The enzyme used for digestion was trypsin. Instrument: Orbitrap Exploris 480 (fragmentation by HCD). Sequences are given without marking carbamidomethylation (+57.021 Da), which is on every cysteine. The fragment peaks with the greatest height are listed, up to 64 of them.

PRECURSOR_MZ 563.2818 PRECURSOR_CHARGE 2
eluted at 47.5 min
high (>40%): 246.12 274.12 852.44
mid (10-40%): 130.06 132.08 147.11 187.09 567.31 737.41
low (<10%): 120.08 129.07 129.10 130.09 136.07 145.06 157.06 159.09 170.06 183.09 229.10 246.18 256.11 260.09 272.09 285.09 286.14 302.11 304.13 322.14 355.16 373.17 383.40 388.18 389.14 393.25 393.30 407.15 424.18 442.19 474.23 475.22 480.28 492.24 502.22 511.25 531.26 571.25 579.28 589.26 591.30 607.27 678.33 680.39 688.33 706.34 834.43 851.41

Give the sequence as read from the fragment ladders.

The precursor appears at m/z 563.2818 with charge 2+; its neutral mass is 1124.549 Da.

y series | from C-terminus | start H2O + H+ (19.018):
y1 147.11: +128.09 = K
y2 246.18: +99.07 = V
y4 480.28: +234.10 = a gap that fits A + Y, or F + S, or H + P (order open)
y5 567.31: +87.03 = S
y6 680.39: +113.08 = L/I
y7 737.41: +57.02 = G
y8 852.44: +115.03 = D
Difference between MH+ and the last y ion: 273.12 = a gap that fits C(+57.02) + L/I, or S + W (order open)

For the b series, read from the N-terminus and start from a proton (1.007):
b2 274.12: +273.11 = a gap that fits C(+57.02) + L/I, or S + W (order open)
b3 389.14: +115.02 = D

What the steps support is <gap 273.11>DGLS<gap 234.10>VK; they leave the rest open. I and L are not distinguished.

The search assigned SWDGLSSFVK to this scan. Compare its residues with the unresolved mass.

273.11 = SW (calculated 273.111)
234.10 = SF (calculated 234.100)
The peptide's calculated mass is 1124.550 Da.

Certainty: 99%
Fragment matches:
y8 852.44
a2 246.12
b2 274.12
y7 737.41
y5 567.31
y1 147.11
immonium W 159.09
y8-H2O 834.43
y4 480.28
b3 389.14
y6 680.39
y2 246.18
internal WD 302.11
y1-H2O 129.10
y9-NH3^2+ 511.25
y1-NH3 130.09
immonium F 120.08
internal SSF-H2O 304.13
b2-H2O 256.11
internal DGL 286.14
internal SSF 322.14
internal DGLS 373.17